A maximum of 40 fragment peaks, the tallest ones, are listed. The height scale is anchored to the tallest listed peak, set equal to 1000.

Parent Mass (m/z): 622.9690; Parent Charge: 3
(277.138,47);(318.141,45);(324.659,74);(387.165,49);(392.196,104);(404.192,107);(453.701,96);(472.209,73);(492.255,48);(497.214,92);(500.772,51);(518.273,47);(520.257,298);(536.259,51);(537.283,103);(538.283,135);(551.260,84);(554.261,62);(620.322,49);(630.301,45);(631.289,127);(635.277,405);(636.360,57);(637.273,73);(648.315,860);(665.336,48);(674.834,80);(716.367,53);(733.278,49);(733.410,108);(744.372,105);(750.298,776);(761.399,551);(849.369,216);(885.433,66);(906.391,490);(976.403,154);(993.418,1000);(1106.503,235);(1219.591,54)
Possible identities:
  PFFQQIISGVDYC[Carbamidomethyl]HR	99%
Elemental formula: C85H123N23O23S | Calculated monoisotopic mass: 1865.8883 Da | Error: -1.7 ppm | Matched intensity: 85% | Backbone bonds with an ion: 11 of 14 | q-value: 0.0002
Labelled peaks:
m/z 472.209: y3
m/z 635.277: y4
m/z 318.141: y4^2+
m/z 750.298: y5
m/z 849.369: y6
m/z 906.391: y7
m/z 453.701: y7^2+
m/z 993.418: y8
m/z 497.214: y8^2+
m/z 1106.503: y9
m/z 1219.591: y10
m/z 885.433: y14^2+
m/z 392.196: b3
m/z 520.257: b4
m/z 648.315: b5
m/z 761.399: b6
m/z 733.278: y5-NH3
m/z 976.403: y8-NH3
m/z 630.301: b5-H2O
m/z 631.289: b5-NH3
m/z 744.372: b6-NH3
m/z 620.322: a5
m/z 404.192: int. FQQ
m/z 551.260: int. FFQQ

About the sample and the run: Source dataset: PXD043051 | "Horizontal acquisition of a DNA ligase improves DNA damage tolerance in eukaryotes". This sample is of Adineta vaga origin. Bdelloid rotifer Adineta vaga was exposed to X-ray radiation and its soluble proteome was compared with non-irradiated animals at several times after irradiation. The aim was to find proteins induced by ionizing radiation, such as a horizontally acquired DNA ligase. The sample: material: whole animal soluble protein extract. enzyme=trypsin. Spectrometer: timsTOF Pro.